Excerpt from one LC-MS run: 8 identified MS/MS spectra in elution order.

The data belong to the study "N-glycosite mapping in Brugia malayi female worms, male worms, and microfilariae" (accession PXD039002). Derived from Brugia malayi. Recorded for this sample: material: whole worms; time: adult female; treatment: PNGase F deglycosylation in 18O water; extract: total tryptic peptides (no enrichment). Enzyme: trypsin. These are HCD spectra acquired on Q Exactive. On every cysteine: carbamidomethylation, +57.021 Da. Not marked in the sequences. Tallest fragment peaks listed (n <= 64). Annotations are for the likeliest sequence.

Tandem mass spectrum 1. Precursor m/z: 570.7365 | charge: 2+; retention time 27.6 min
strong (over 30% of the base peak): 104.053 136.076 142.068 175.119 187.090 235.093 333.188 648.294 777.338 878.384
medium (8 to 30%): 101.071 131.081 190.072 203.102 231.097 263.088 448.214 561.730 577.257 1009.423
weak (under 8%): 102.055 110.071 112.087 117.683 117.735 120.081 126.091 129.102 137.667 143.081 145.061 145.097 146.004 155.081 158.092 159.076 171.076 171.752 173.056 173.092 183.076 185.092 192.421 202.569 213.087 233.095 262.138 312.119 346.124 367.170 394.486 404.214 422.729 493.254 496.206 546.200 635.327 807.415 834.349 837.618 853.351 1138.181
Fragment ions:
175.119  y1 +R
333.188  y3 +AS
448.214  y4 +D
577.257  y5 +E
648.294  y6 +A
777.338  y7 +E
878.384  y8 +T
1009.423  y9 +M
263.088  b2 +MM
158.092  y1-NH3
496.206  y9-H2O^2
346.124  b3-H2O
546.200  b5-H2O
235.093  a2
561.730  prec-H2O^2
131.081  AS-CO internal
159.076  AS internal
203.102  TE-CO internal
213.087  TE-H2O internal
231.097  TE internal
233.095  MT internal
102.055  E immonium
104.053  M immonium
112.087  R-NH3 immonium
Top candidate: MMTEAEDASR
ID confidence: near certain
Precursor neutral mass: 1139.458 Da

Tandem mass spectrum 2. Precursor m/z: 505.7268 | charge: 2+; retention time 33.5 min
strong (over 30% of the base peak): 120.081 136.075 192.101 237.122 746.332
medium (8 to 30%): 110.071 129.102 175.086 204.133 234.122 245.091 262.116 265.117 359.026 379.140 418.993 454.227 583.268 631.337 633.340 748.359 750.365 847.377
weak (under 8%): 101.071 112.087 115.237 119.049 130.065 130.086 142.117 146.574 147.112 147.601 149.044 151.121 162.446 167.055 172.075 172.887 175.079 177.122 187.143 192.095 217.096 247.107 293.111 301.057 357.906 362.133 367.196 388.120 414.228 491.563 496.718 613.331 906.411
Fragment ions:
147.112  y1 +K
204.133  y2 +G
367.196  y3 +Y
454.227  y4 +S
583.268  y5 +E
746.332  y6 +Y
847.377  y7 +T
265.117  b2 +YT
129.102  y1-H2O
130.086  y1-NH3
247.107  b2-H2O
237.122  a2
496.718  prec-H2O^2
293.111  YE internal
136.075  Y immonium
Top candidate: YTYESYGK
ID confidence: near certain
Precursor neutral mass: 1009.439 Da

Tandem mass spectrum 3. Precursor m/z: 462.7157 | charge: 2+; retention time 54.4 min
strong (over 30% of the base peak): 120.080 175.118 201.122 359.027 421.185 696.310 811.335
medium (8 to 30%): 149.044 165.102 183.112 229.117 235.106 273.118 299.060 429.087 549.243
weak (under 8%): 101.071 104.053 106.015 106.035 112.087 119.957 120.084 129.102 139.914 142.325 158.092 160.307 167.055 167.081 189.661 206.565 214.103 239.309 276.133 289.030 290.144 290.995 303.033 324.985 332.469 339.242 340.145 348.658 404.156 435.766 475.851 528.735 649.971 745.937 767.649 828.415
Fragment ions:
175.118  y1 +R
290.144  y2 +D
421.185  y3 +M
549.243  y4 +Q
696.310  y5 +F
348.658  y5^2
811.335  y6 +D
229.117  b2 +LD
158.092  y1-NH3
273.118  y2-NH3
404.156  y3-NH3
340.145  y5-NH3^2
201.122  a2
276.133  FQ internal
101.071  Q immonium
104.053  M immonium
112.087  R-NH3 immonium
120.080  F immonium
Top candidate: LDFQMDR
ID confidence: near certain
Precursor neutral mass: 923.417 Da

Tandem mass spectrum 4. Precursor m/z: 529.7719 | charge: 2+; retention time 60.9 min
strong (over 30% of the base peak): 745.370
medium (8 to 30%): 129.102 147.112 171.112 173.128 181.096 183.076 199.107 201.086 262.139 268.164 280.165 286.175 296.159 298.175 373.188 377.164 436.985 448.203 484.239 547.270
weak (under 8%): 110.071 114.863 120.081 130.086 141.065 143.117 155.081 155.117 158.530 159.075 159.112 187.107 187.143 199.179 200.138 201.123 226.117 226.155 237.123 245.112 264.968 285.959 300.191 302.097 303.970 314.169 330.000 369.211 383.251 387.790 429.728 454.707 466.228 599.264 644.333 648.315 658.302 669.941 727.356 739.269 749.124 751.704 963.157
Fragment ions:
147.112  y1 +K
262.139  y2 +D
377.164  y3 +D
448.203  y4 +A
547.270  y5 +V
648.315  y6 +T
745.370  y7 +P
373.188  y7^2
429.728  y8^2 +I
201.086  b2 +[Acetyl]-AS
314.169  b3 +I
129.102  y1-H2O
130.086  y1-NH3
245.112  y2-NH3
727.356  y7-H2O
183.076  b2-H2O
296.159  b3-H2O
286.175  a3
143.117  VA-CO internal
171.112  VA internal
173.128  SI-CO internal
181.096  PT-H2O internal
199.107  PT internal
201.123  SI internal
280.165  SIP-H2O internal
298.175  SIP internal
302.097  ADD internal
369.211  PTVA internal
484.239  PTVAD internal
599.264  PTVADD internal
Top candidate: [Acetyl]-ASIPTVADDK
ID confidence: near certain
Precursor neutral mass: 1057.529 Da

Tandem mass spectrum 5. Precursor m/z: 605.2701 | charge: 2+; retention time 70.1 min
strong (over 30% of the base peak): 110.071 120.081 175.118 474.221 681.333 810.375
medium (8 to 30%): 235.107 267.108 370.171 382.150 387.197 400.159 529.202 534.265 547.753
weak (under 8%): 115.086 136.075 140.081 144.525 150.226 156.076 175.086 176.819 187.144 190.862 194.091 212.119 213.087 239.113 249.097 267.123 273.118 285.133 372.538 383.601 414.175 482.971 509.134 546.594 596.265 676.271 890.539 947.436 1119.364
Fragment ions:
175.118  y1 +R
387.197  y3 +PD
534.265  y4 +F
681.333  y5 +F
810.375  y6 +E
947.436  y7 +H
474.221  y7^2
547.753  y8^2 +F
400.159  b3 +DFH
529.202  b4 +E
676.271  b5 +F
273.118  y2-NH3
370.171  y3-NH3
382.150  b3-H2O
235.107  a2
596.265  prec-H2O^2
213.087  PD internal
239.113  HE-CO internal
249.097  HE-H2O internal
267.108  HE internal
285.133  FH internal
414.175  FHE internal
110.071  H immonium
120.081  F immonium
Top candidate: DFHEFFPDR
ID confidence: near certain
Precursor neutral mass: 1208.526 Da

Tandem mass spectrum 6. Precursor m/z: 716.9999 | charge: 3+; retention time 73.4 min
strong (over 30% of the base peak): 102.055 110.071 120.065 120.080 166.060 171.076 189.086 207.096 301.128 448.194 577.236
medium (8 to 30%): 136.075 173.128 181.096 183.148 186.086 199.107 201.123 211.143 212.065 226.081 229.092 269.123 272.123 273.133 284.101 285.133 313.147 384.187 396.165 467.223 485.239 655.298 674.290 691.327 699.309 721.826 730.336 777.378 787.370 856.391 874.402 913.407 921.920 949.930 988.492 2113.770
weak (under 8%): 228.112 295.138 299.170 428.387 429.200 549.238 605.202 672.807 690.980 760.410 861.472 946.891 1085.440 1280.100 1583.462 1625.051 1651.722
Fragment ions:
120.065  y1 +T
207.096  y2 +S
691.327  y7
301.128  b2 +YH
448.194  b3 +F
577.236  b4 +E
674.290  b5 +P
787.370  b6 +I
874.402  b7 +S
672.807  b11^2
102.055  y1-H2O
189.086  y2-H2O
856.391  b7-H2O
485.239  b8-H2O^2
273.133  a2
549.238  a4
173.128  IS-CO internal
181.096  PT-H2O internal
183.148  PI-CO internal
186.086  NA internal
199.107  PT internal
201.123  IS internal
211.143  PI internal
229.092  NN internal
285.133  HF internal
295.138  NPT-H2O internal
313.147  NPT internal
384.187  PTNA internal
110.071  H immonium
120.080  F immonium
136.075  Y immonium
Top candidate: YHFEPISIENNNPTNATST
ID confidence: near certain
Precursor neutral mass: 2147.978 Da

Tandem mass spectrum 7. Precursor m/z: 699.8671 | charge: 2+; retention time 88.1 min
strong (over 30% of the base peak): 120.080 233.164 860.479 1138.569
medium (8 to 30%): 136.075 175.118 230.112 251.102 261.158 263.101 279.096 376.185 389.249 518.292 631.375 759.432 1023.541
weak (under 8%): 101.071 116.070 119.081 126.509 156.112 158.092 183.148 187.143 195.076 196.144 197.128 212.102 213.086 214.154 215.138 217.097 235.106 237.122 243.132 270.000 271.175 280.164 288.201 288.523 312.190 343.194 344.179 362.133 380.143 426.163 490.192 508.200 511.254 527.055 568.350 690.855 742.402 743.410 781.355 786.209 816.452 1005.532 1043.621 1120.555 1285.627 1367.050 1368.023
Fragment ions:
175.118  y1 +R
288.201  y2 +L
389.249  y3 +T
518.292  y4 +E
631.375  y5 +I
759.432  y6 +Q
860.479  y7 +T
1023.541  y8 +Y
1138.569  y9 +D
1285.627  y10 +F
261.158  b2 +LF
376.185  b3 +D
158.092  y1-NH3
271.175  y2-NH3
742.402  y6-NH3
1005.532  y8-H2O
1120.555  y9-H2O
233.164  a2
690.855  prec-H2O^2
187.143  TL-CO internal
197.128  TL-H2O internal
212.102  TQ-H2O internal
215.138  TL internal
230.112  TQ internal
235.106  FD-CO internal
243.132  IE internal
251.102  DY-CO internal
263.101  FD internal
279.096  DY internal
343.194  TQI internal
344.179  IET internal
362.133  DYT-H2O internal
380.143  DYT internal
426.163  FDY internal
508.200  DYTQ internal
101.071  Q immonium
120.080  F immonium
136.075  Y immonium
Top candidate: LFDYTQIETLR
ID confidence: near certain
Precursor neutral mass: 1397.720 Da

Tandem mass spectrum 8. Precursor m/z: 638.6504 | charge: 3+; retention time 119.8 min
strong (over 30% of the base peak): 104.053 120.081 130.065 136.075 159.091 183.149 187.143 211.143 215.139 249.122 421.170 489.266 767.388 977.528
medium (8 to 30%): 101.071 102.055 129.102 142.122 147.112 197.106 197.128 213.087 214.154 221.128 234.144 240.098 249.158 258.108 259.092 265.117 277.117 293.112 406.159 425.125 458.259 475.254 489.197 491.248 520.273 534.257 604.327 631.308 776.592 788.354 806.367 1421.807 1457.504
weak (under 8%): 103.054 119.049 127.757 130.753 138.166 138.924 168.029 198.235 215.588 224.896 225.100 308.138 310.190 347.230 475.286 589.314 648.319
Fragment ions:
147.112  y1 +K
234.144  y2 +S
347.230  y3 +L
475.286  y4 +Q
604.327  y5 +E
767.388  y6 +Y
977.528  y8 +PI
489.266  y8^2
215.139  b2 +LT
491.248  b4 +FE
806.367  b6 +EW
129.102  y1-H2O
458.259  y4-NH3
197.128  b2-H2O
788.354  b6-H2O
187.143  a2
183.149  PI-CO internal
211.143  PI internal
221.128  TF-CO internal
240.098  EQ-H2O internal
249.122  TF internal
258.108  EQ internal
259.092  EE internal
265.117  YE-CO internal
277.117  FE internal
293.112  YE internal
406.159  FEE internal
421.170  YEQ internal
534.257  IYEQ internal
631.308  PIYEQ internal
101.071  Q immonium
102.055  E immonium
104.053  M immonium
120.081  F immonium
136.075  Y immonium
159.091  W immonium
Top candidate: LTFEEWMPIYEQLSK
ID confidence: near certain
Precursor neutral mass: 1912.929 Da